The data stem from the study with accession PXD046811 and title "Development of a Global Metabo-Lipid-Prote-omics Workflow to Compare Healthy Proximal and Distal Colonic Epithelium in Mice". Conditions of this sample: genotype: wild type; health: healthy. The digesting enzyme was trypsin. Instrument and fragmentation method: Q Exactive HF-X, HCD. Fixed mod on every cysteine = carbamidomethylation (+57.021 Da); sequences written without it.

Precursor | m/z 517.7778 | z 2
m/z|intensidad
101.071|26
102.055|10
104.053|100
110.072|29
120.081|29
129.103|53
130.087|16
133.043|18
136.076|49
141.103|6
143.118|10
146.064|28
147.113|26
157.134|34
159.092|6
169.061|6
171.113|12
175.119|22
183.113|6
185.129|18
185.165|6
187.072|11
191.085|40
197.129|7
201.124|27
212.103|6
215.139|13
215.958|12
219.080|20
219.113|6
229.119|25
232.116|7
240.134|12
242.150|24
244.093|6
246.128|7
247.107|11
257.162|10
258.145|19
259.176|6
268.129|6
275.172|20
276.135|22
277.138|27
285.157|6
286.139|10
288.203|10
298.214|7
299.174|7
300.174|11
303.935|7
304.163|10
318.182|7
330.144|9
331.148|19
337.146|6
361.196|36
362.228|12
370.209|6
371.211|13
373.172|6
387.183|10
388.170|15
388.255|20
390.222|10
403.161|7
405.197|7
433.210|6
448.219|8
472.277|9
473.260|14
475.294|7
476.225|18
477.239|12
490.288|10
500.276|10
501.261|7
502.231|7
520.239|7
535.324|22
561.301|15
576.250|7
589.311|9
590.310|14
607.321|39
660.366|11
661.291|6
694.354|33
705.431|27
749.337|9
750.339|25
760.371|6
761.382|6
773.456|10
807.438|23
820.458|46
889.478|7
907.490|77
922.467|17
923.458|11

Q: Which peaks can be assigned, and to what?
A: 147.113 y1 | 275.172 y2 | 388.255 y3 | 276.135 b2 | 760.371 b6 | 129.103 y1-H2O | 130.087 y1-NH3 | 257.162 y2-H2O | 258.145 y2-NH3 | 330.144 b3-NH3 | 247.107 b4-NH3++ | 101.071 imm Q | 104.053 imm M | 110.072 imm H | 136.076 imm Y

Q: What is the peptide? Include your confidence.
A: KM[Oxidation]AYHLQK (95%)
Probable second peptide in the scan: EGVCIDWR [z=2] - 175.119 y1 | 187.072 b2 | 286.139 b3 | 361.196 y2 | 476.225 y3 | 589.311 y4 | 749.337 y5